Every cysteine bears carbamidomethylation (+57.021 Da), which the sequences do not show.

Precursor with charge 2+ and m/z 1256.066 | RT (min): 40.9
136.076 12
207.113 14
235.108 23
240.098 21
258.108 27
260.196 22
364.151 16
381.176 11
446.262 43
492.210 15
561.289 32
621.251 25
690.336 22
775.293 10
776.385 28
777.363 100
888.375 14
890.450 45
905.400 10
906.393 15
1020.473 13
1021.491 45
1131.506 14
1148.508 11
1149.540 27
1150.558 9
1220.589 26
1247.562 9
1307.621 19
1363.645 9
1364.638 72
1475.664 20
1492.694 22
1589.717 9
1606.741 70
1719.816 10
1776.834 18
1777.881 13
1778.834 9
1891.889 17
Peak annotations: 260.196 (y2+ +LK) | 446.262 (y4+ +GE) | 561.289 (y5+ +N(+0.98)) | 690.336 (y6+ +E) | 777.363 (y7+ +S) | 890.450 (y8+ +L) | 1021.491 (y9+ +M) | 1149.540 (y10+ +Q) | 1220.589 (y11+ +A) | 1307.621 (y12+ +S) | 1364.638 (y13+ +G) | 1492.694 (y14+ +Q) | 1606.741 (y15+ +N) | 1719.816 (y16+ +I) | 1776.834 (y17+ +G) | 235.108 (b2+ +YA) | 364.151 (b3+ +E) | 492.210 (b4+ +Q) | 621.251 (b5+ +E) | 905.400 (b8+ +NGI) | 1475.664 (y14-NH3+) | 1589.717 (y15-NH3+) | 775.293 (b7-NH3+) | 888.375 (b8-NH3+) | 207.113 (a2+) | 1247.562 (p-NH3++) | 240.098 (int EQ-H2O) | 258.108 (int EQ) | 136.076 (imm(Y))
Call: YAEQENGINQGSAQMLSEN(+0.98)GELK
Est. probability: 99%
Mods: deamidation on N19
Formula: C103H163N29O42S
Backbone bonds with an ion: 19 of 22
Observed mass: 2510.117 Da

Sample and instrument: Taxon: Homo sapiens. The peptides come from proteins digested with trypsin. Precursor fragmentation: HCD.